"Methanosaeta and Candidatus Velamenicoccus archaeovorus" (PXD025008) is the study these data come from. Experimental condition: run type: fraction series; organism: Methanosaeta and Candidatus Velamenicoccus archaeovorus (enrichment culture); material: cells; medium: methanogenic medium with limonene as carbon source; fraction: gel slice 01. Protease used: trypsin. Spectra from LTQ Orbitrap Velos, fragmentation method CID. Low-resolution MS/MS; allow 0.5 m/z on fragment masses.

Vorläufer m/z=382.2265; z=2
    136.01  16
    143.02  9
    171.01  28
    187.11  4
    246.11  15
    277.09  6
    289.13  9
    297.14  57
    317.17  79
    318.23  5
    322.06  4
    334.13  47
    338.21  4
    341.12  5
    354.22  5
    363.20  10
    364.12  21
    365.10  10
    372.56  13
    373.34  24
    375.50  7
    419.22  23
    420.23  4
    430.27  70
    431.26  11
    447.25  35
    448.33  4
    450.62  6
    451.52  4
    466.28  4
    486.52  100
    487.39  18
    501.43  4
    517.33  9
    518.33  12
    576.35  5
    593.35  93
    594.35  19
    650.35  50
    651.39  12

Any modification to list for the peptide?
No, there is none to report.

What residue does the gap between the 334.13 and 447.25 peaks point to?
The step is 113.12; leucine or isoleucine (L/I) has residue mass 113.08 and matches it.

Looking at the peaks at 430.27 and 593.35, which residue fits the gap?
That is a gap of 163.08, so it matches tyrosine (Y) (residue mass 163.06).

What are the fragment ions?
246.11: y2 | 317.17: y3 | 430.27: y4 | 593.35: y5 | 297.14: y5^2 | 650.35: y6 | 171.01: b2 | 334.13: b3 | 447.25: b4 | 518.33: b5 | 576.35: y5-NH3 | 143.02: a2 | 419.22: a4 | 373.34: p-H2O^2 | 136.01: Imm-Y | 431.26: y4+i | 448.33: b4+i | 594.35: y5+i | 651.39: y6+i

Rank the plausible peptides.
LGYLAAR
Assignment confidence: 99%

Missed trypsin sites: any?
Zero missed sites.